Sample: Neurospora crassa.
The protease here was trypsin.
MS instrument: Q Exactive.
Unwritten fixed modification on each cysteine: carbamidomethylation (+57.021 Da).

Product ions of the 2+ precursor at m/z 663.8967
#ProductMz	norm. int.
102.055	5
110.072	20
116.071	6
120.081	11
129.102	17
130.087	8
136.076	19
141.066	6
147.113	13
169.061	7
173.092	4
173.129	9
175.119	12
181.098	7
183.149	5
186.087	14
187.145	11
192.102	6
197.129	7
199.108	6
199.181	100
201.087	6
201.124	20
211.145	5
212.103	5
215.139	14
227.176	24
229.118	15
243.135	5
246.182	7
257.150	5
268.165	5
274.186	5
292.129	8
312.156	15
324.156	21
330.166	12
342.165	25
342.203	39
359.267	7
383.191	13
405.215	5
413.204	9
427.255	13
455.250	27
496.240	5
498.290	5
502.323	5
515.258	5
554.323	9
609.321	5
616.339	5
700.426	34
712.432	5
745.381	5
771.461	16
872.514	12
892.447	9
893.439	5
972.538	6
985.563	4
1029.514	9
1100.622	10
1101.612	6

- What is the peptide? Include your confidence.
  - LIDLTAPTE[+14.0157]IVK: probable

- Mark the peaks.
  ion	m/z
y1-H2O	129.102
y1-NH3	130.087
y1	147.113
a2	199.181
b2	227.176
y2	246.182
int DLT-H2O	312.156
int PTE[+14.0157]-H2O	324.156
int DLT	330.166
int PTE[+14.0157]	342.165
b3	342.203
y3	359.267
int APTE[+14.0157]	413.204
int PTE[+14.0157]I	455.250
y4	502.323
int PTE[+14.0157]IV	554.323
y6	700.426
y7	771.461
y8	872.514
y10	1100.622

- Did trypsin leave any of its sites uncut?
  No, none.